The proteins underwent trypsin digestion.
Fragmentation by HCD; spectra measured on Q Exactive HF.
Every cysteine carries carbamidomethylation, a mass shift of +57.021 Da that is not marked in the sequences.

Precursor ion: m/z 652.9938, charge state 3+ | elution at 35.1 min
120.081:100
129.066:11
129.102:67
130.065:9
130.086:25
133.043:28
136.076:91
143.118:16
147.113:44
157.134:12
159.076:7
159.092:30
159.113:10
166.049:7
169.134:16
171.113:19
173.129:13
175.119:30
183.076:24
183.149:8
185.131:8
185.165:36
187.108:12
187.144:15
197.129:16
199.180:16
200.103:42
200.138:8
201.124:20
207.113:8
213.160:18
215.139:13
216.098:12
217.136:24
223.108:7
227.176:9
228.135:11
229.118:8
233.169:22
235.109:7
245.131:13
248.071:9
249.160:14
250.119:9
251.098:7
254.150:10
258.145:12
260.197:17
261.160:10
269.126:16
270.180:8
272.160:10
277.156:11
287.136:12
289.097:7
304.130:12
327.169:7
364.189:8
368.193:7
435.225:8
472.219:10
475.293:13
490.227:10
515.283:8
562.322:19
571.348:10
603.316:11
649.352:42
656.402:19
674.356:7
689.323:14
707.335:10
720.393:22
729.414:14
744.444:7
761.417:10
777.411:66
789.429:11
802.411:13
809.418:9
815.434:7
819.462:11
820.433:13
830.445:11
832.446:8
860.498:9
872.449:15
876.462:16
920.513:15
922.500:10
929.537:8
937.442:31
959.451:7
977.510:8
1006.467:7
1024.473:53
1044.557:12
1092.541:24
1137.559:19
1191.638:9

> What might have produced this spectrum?
AQSVASYLLSCGASSSQIK
Assignment confidence: very strong

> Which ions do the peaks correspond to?
136.076	immonium Y
129.102	y1-18
777.411	y8
1024.473	y10
147.113	y1
200.103	b2
649.352	y6
937.442	y9
133.043	immonium C(cam)
130.086	y1-17
183.076	b2-17
720.393	y7
562.322	y5
1137.559	y11
260.197	y2
269.126	b3-18
689.323	b7-18
475.293	y4
802.411	b8-18
287.136	b3
216.098	int(GAS)
258.145	int(SVA)
707.335	b7
435.225	int(ASYL)
364.189	int(SYL)
368.193	b4-18
289.097	int(CGA)
1006.467	y10-18
Probably co-isolated: LFDSLSAPDLVK, 2+, precursor 652.86. Ions: b2 261.160, y5 571.348, y7 729.414, y9 929.537, y10 1044.557